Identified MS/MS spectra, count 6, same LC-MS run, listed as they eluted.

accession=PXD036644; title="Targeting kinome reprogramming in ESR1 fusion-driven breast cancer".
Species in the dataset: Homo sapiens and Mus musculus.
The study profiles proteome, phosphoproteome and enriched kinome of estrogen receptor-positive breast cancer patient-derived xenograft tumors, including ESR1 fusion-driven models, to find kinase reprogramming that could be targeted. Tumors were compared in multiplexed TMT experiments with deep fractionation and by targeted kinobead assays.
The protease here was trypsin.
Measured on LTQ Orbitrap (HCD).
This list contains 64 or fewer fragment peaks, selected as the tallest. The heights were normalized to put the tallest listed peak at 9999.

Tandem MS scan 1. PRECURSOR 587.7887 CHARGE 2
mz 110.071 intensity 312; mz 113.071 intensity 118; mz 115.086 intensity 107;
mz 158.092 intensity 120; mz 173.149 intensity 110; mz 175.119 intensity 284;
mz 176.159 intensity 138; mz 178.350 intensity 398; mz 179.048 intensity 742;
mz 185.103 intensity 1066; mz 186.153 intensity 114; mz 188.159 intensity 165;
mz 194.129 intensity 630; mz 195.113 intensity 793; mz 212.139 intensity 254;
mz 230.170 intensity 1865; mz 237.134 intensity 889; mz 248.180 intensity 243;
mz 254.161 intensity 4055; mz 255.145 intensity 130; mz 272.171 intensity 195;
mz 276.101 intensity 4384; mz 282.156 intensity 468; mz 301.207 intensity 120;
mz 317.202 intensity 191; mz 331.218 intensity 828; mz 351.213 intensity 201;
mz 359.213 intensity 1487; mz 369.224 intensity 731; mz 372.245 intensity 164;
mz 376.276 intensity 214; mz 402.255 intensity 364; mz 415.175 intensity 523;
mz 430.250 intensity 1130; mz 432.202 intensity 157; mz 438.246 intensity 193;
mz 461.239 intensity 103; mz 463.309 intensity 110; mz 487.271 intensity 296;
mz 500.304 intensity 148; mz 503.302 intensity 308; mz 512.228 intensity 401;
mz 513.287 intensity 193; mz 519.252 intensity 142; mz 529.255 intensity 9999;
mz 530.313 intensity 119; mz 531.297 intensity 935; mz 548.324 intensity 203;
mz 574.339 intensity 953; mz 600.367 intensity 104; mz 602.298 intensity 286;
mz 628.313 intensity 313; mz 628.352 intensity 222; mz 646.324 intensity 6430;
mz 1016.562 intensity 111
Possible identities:
  (tmt)-EATDPRPC(cam): near certain
Bond coverage: 7 of 7
Taxon: Homo sapiens
Measured neutral mass: 1173.563 Da
Specificity: one end was not made by the enzyme
What each peak is:
179.048: y1
276.101: y2
432.202: y3
529.255: y4
359.213: b1
430.250: b2
531.297: b3
646.324: b4
415.175: y3-NH3
512.228: y4-NH3
513.287: b3-H2O
628.313: b4-H2O
331.218: a1
402.255: a2
503.302: a3
254.161: int. PR
351.213: int. PRP
230.170: intact tag

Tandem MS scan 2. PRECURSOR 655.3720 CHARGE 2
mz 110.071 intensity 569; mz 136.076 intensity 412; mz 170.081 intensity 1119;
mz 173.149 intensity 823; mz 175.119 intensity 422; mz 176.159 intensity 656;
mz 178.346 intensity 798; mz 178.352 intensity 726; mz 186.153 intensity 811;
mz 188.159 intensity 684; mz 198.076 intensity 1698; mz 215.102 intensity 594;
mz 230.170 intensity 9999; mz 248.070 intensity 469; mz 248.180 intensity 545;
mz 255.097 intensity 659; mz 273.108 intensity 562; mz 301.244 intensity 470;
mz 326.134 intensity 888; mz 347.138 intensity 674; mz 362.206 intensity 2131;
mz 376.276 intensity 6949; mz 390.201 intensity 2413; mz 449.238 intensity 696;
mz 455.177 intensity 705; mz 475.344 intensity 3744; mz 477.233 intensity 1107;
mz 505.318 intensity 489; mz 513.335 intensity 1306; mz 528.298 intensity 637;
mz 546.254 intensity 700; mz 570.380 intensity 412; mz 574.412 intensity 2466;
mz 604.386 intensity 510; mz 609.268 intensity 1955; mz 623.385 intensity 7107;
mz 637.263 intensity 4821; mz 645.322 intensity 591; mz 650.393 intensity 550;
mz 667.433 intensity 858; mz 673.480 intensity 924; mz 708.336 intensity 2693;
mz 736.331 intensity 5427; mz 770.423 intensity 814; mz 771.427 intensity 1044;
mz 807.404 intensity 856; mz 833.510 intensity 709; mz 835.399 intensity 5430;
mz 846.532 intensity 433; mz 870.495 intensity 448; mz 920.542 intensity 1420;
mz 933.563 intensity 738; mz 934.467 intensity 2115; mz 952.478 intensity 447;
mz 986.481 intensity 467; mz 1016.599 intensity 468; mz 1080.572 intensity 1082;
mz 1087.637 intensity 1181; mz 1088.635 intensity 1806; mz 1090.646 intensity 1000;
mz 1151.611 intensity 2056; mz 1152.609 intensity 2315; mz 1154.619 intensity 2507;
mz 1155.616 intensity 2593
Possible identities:
  (tmt)-C(cam)SC(cam)VVVK(tmt): near certain
Bond coverage: 6 of 6
Measured neutral mass: 1308.729 Da
Specificity: one end was not made by the enzyme
What each peak is:
376.276: y1
475.344: y2
574.412: y3
673.480: y4
833.510: y5
920.542: y6
390.201: b1
477.233: b2
637.263: b3
736.331: b4
835.399: b5
934.467: b6
362.206: a1
449.238: a2
609.268: a3
708.336: a4
807.404: a5
248.070: int. SC(cam)
347.138: int. SC(cam)V
230.170: intact tag

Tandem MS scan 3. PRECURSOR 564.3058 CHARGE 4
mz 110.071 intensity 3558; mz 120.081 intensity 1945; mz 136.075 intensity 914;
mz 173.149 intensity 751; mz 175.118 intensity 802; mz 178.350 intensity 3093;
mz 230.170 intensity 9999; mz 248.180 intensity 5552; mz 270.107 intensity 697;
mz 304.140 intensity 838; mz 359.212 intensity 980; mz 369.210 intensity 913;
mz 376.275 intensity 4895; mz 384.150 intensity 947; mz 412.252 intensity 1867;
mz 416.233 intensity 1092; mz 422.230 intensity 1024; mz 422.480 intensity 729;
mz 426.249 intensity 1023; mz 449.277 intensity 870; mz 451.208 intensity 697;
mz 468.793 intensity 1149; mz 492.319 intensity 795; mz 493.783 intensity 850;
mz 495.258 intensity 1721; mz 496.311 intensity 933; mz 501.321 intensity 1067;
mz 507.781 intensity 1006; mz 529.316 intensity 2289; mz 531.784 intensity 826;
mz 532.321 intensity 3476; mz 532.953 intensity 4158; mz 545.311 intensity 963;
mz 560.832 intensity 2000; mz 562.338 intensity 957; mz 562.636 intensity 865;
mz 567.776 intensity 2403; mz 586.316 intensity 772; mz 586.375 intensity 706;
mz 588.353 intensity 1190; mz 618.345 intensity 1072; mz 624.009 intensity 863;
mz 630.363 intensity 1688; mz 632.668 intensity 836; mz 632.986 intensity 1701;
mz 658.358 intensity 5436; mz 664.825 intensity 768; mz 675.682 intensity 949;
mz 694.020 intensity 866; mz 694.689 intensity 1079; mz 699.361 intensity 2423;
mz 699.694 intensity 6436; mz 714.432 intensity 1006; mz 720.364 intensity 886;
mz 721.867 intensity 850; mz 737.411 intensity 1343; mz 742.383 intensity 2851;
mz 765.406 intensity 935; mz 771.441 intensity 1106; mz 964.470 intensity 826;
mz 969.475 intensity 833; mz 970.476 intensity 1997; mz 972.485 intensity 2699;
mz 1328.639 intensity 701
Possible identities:
  (tmt)-EGLELPEDEEEK(tmt)K(tmt) with a sodium ion in place of a proton (+21.982 Da) (unlocalised): very likely
Measured neutral mass: 2253.194 Da
What each peak is:
376.275: y1
496.311: y4++
560.832: y5++
618.345: y6++
742.383: y8++
495.258: y8+++
532.953: y9+++
632.668: y12+++
359.212: b1
416.233: b2
529.316: b3
658.358: b4
771.441: b5
501.321: a3
630.363: a4
230.170: intact tag

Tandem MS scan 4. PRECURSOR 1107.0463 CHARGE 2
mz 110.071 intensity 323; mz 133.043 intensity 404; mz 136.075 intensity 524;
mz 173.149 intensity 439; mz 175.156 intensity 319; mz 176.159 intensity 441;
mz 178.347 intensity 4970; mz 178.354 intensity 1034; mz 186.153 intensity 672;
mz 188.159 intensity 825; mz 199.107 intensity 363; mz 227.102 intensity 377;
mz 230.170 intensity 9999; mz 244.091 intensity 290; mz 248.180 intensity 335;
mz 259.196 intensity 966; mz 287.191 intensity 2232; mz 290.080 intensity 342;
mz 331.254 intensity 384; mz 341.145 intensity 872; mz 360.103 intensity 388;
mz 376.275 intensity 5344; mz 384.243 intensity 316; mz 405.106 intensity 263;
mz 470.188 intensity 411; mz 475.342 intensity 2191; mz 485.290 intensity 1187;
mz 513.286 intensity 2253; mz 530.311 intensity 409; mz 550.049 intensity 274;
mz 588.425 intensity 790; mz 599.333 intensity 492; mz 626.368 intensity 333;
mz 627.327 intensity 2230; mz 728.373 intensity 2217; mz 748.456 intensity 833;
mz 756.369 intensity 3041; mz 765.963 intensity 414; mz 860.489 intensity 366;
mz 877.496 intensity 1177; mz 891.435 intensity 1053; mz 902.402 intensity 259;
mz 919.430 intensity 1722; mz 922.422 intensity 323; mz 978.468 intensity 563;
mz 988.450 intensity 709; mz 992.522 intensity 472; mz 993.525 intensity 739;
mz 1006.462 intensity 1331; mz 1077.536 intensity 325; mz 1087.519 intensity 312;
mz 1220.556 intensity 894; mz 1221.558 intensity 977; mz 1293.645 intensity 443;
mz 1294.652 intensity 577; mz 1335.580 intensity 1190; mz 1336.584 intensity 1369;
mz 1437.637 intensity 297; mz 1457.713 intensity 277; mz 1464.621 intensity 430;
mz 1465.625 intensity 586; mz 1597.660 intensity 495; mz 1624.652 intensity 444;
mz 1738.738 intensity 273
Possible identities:
  (tmt)-GPENEYSVDDEC(cam)LVK(tmt) at M+1: near certain
Bond coverage: 13 of 14
Taxon: Homo sapiens
Measured neutral mass: 2212.078 Da (M+1 peak)
What each peak is:
376.275: y1
475.342: y2
588.425: y3
748.456: y4
877.496: y5
992.522: y6
1293.645: y9
287.191: b1
384.243: b2
513.286: b3
627.327: b4
756.369: b5
919.430: b6
1006.462: b7
1220.556: b9
1335.580: b10
1464.621: b11
1624.652: b12
902.402: b6-NH3
988.450: b7-H2O
1087.519: b8-H2O
259.196: a1
485.290: a3
599.333: a4
728.373: a5
891.435: a6
978.468: a7
199.107: int. PE-CO
227.102: int. PE
244.091: int. EN
290.080: int. EC(cam)
341.145: int. PEN
360.103: int. DDE
405.106: int. DEC(cam)
470.188: int. PENE
133.043: imm C(cam)
136.075: imm Y
230.170: intact tag
993.525: y6 isotope
1221.558: b9 isotope
1294.652: y9 isotope
1336.584: b10 isotope
1465.625: b11 isotope

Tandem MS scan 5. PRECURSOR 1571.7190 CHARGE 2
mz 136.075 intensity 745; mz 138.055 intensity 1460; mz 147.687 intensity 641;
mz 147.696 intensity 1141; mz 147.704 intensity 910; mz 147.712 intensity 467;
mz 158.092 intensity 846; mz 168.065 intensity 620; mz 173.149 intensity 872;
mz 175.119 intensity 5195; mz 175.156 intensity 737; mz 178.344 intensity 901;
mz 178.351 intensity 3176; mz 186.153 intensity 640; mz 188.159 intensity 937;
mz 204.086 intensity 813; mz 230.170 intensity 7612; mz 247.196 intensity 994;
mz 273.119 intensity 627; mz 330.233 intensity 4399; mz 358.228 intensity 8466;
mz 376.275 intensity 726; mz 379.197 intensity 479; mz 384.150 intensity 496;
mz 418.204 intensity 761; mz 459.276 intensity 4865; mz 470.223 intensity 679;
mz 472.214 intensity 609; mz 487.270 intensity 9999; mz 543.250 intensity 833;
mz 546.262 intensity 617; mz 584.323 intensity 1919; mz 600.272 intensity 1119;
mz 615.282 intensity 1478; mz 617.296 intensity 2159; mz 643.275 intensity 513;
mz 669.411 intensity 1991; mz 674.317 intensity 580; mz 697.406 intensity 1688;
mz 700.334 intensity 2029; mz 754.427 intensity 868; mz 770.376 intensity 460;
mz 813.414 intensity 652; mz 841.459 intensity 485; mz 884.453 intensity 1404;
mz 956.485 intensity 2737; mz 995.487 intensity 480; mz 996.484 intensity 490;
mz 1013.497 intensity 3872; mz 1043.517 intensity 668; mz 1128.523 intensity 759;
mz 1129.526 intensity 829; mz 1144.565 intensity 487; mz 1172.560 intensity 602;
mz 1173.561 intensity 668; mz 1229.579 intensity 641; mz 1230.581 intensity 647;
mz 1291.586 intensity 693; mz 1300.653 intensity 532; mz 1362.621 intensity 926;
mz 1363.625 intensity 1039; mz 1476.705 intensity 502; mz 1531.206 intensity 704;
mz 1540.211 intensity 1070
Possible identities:
  (tmt)-QEPLGSDSEGVNC(cam)LAYDEAIM(ox)AQQDR at M+1: near certain
Bond coverage: 14 of 25
Measured neutral mass: 3141.423 Da (M+1 peak)
What each peak is:
175.119: y1
418.204: y3
546.262: y4
617.296: y5
358.228: b1
487.270: b2
584.323: b3
697.406: b4
754.427: b5
841.459: b6
956.485: b7
1043.517: b8
1172.560: b9
1229.579: b10
158.092: y1-NH3
273.119: y2-NH3
600.272: y5-NH3
700.334: y6-CH4SO
813.414: y7-CH4SO
884.453: y8-CH4SO
1013.497: y9-CH4SO
1128.523: y10-CH4SO
1291.586: y11-CH4SO
1362.621: y12-CH4SO
330.233: a1
459.276: a2
669.411: a4
1144.565: a9
470.223: int. PLGSD
136.075: imm Y
230.170: intact tag
1129.526: y10-CH4SO isotope
1173.561: b9 isotope
1230.581: b10 isotope
1363.625: y12-CH4SO isotope

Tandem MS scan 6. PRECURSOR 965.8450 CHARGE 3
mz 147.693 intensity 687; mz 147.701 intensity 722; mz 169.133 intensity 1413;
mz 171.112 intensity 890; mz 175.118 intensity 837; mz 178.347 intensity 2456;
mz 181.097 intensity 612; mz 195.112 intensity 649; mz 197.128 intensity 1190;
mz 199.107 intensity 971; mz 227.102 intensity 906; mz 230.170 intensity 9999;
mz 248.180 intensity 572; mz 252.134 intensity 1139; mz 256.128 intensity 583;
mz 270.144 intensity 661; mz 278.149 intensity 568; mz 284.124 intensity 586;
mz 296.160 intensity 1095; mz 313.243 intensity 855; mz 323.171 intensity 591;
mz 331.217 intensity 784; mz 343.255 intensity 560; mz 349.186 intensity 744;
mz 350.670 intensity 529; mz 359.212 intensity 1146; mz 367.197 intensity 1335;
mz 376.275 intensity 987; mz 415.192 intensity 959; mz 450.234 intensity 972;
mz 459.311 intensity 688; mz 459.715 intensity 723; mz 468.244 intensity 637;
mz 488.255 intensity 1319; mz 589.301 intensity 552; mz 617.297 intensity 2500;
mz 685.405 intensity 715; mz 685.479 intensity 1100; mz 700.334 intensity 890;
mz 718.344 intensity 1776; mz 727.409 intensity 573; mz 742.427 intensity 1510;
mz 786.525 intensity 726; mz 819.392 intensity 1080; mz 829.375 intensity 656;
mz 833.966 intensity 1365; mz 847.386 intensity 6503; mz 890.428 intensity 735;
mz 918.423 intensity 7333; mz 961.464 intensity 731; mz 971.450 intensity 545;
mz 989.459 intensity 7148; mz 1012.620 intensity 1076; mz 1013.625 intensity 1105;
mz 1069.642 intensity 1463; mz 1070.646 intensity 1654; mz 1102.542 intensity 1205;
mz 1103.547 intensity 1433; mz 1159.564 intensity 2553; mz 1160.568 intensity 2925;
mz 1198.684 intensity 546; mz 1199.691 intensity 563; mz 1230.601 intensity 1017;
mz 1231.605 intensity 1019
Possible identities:
  (tmt)-EEETEAAIGAPPTATEGPETK(tmt)PVL: near certain
Bond coverage: 15 of 23
Taxon: Homo sapiens
Measured neutral mass: 2894.513 Da
Specificity: one end was not made by the enzyme
What each peak is:
685.479: y4
786.525: y5
1012.620: y7
1069.642: y8
1198.684: y9
359.212: b1
488.255: b2
617.297: b3
718.344: b4
847.386: b5
918.423: b6
989.459: b7
1102.542: b8
1159.564: b9
1230.601: b10
727.409: y12-H2O++
700.334: b4-H2O
829.375: b5-H2O
971.450: b7-H2O
331.217: a1
589.301: a3
819.392: a5
890.428: a6
961.464: a7
169.133: int. PV-CO
171.112: int. IG
181.097: int. PT-H2O
195.112: int. PP
197.128: int. PV
199.107: int. PT
227.102: int. PE
252.134: int. PTA-H2O
270.144: int. PTA
278.149: int. PPT-H2O
284.124: int. EGP
296.160: int. PPT
323.171: int. GAPP
367.197: int. APPT
459.311: int. TK(tmt)
468.244: int. PPTAT
685.405: int. PETK(tmt)
230.170: intact tag
1013.625: y7 isotope
1070.646: y8 isotope
1103.547: b8 isotope
1160.568: b9 isotope
1199.691: y9 isotope
1231.605: b10 isotope